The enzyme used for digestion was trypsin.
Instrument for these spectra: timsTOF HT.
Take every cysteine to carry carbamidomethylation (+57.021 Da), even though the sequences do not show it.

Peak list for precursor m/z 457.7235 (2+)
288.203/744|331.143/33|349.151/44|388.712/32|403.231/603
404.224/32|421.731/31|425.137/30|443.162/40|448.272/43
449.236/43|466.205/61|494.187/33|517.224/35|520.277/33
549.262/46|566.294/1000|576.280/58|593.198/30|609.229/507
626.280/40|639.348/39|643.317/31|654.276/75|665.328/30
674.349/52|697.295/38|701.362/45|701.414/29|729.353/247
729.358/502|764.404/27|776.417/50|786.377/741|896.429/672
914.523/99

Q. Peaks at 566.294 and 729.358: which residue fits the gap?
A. Between the peaks lies a gap of 163.064, matching tyrosine (Y), for which the residue mass is 163.063.

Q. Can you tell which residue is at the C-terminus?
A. It is arginine (R).

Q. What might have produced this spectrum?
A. QGYYDIR
P(correct): 99%

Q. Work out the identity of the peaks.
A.
y2 288.203
y3 403.231
y4 566.294
y5 729.358
y6 786.377
b3 349.151
y4-17 549.262
b3-18 331.143
b5-18 609.229

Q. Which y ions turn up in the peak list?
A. y2, y3, y4, y5 and y6.

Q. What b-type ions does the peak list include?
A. b3.

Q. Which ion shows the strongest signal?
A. You are looking at y4 at m/z 566.294, which corresponds to the last 4 residues (YDIR), charge 1+.

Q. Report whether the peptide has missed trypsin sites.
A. None.